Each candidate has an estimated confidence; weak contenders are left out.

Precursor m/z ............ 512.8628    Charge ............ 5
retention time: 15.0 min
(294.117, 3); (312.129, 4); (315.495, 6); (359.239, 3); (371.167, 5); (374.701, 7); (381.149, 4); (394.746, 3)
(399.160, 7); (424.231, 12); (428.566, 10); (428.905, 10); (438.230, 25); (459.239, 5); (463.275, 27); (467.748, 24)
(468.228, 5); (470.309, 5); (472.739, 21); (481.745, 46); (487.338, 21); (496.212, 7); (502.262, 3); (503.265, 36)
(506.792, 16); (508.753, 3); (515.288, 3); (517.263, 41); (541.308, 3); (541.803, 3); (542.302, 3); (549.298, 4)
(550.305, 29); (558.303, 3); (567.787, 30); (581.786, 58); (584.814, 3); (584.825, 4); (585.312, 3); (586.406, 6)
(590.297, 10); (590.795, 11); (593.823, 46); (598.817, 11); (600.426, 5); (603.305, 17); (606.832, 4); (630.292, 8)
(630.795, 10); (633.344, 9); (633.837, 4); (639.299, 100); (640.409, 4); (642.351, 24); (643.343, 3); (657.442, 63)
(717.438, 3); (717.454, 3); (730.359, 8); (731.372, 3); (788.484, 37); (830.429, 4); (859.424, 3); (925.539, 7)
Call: ARERFSQSAEDPSSSHMGIKIRA (very strong, 99%)
Modifications: none
Elemental formula: C106H174N36O36S
Monoisotopic mass: 2559.2612 Da
Explained intensity: 72%
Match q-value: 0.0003
Protein: Seminal vesicle secretory protein 5 (Svs5, P30933)
Location: 22-44
Organism: Mus musculus
Neutral mass: 2559.278 Da
Fragment matches:
m/z 312.13: SSH internal
m/z 359.24: y3+
m/z 394.75: y7++
m/z 428.57: y12+++
m/z 428.91: y12+++ isotope
m/z 438.23: b7++
m/z 463.28: y8++
m/z 470.31: y4-NH3+
m/z 472.74: b8-H2O++
m/z 481.75: b8++
m/z 487.34: y4+
m/z 506.79: y9++
m/z 508.75: b9-NH3++
m/z 517.26: b9++
m/z 541.31: y10-H2O++
m/z 550.31: y10++
m/z 581.79: b10++
m/z 584.81: y11-H2O++
m/z 585.31: y11-NH3++
m/z 593.82: y11++
m/z 600.43: y5+
m/z 630.29: b11-H2O++
m/z 630.80: b11-H2O++ isotope
m/z 633.34: y12-H2O++
m/z 633.84: y12-NH3++
m/z 639.30: b11++
m/z 640.41: y6-NH3+
m/z 642.35: y12++
m/z 657.44: y6+
m/z 730.36: b6-NH3+
m/z 788.48: y7+
m/z 925.54: y8+

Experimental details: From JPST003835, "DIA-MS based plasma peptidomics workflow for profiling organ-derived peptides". The sample material stems from Mus musculus. The sample: material: muscle; extract: endogenous peptide extract. The peptides were analyzed without enzymatic digestion. Spectrometer: timsTOF HT.